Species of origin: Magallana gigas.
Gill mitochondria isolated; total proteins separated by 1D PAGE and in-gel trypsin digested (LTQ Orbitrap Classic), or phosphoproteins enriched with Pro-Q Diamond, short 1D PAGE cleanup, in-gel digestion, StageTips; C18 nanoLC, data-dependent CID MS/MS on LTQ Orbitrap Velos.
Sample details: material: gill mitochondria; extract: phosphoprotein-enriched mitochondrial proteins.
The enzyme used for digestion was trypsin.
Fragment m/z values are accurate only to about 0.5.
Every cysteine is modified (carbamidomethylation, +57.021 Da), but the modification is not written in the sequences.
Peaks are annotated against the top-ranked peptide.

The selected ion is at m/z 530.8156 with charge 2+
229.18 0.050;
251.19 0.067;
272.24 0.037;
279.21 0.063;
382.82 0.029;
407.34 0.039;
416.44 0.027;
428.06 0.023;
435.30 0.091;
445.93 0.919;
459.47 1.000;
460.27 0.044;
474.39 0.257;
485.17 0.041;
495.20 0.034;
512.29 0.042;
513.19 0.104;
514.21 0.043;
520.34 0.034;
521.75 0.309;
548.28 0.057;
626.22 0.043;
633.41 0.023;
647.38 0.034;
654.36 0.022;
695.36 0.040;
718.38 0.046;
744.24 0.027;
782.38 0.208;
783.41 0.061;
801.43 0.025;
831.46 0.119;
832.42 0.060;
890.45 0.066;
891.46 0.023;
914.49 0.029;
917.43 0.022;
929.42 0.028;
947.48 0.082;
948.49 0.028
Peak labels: 445.93 -> y7++, 521.75 -> parent-H2O++, 474.39 -> y8++, 513.19 -> a5, 947.48 -> y8, 890.45 -> y7, 407.34 -> y3, 520.34 -> y4, 914.49 -> b8, 948.49 -> y8 M+1, 801.43 -> b7, 633.41 -> y5, 891.46 -> y7 M+1, 428.06 -> b4, 654.36 -> b6
Candidate: IGPCLLFLK [almost certain, 99%]
Molecular formula: C51H85N11O11S
Monoisotopic mass: 1059.6151 Da
Explained intensity: 46%
Measured neutral mass: 1059.617 Da